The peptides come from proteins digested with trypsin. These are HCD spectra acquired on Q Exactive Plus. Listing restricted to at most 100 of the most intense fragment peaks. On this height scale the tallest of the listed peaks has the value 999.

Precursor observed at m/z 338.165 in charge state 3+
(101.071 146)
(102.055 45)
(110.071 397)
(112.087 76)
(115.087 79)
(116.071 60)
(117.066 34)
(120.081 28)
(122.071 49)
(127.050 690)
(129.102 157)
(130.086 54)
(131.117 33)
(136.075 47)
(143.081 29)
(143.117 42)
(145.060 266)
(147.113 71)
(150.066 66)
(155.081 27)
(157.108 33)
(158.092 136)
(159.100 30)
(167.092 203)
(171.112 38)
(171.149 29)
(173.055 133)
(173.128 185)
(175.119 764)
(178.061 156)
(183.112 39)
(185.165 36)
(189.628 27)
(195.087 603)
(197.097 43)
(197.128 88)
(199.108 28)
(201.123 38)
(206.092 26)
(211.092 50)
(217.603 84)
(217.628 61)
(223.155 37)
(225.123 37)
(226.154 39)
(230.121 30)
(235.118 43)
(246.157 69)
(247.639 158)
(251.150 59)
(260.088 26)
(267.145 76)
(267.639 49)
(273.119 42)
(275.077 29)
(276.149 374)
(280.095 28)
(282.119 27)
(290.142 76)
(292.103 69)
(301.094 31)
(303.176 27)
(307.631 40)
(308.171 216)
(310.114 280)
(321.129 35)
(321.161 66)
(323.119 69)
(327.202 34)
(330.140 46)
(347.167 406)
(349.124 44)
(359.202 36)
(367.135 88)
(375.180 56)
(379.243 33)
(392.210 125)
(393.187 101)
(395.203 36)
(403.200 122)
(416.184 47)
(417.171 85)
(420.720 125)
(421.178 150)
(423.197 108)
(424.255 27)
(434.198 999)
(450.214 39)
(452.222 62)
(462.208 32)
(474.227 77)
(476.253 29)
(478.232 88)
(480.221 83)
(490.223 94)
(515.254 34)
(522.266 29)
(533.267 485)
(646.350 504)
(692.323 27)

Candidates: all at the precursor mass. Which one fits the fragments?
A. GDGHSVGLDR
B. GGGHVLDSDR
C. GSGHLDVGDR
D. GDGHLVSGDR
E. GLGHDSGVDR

Final answer: D, GDGHLVSGDR. In terms of matched b and y ions, the counts are 8 for A, 3 for B, 6 for C, 13 for D and 7 for E.

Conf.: 0.99
Peak annotations: {"y1 +R": 175.12, "y2 +D": 290.14, "y3 +G": 347.17, "y4 +S": 434.20, "y4^2": 217.60, "y5 +V": 533.27, "y6 +L": 646.35, "y7^2 +H": 392.21, "y8^2 +G": 420.72, "y9^2 +D": 478.23, "b2 +GD": 173.06, "b4 +GH": 367.14, "b5 +L": 480.22, "y1-H2O": 157.11, "y1-NH3": 158.09, "y2-NH3": 273.12, "y3-NH3": 330.14, "y4-H2O": 416.18, "y4-NH3": 417.17, "y5-H2O": 515.25, "b4-H2O": 349.12, "b5-H2O": 462.21, "a2": 145.06, "a5": 452.22, "internal-GH-CO": 167.09, "internal-GH": 195.09, "internal-HL-CO": 223.16, "internal-HL": 251.15, "internal-SGD": 260.09, "internal-GHL": 308.17, "internal-DGH": 310.11, "internal-DGHL": 423.20, "immonium H": 110.07, "immonium R-NH3": 112.09}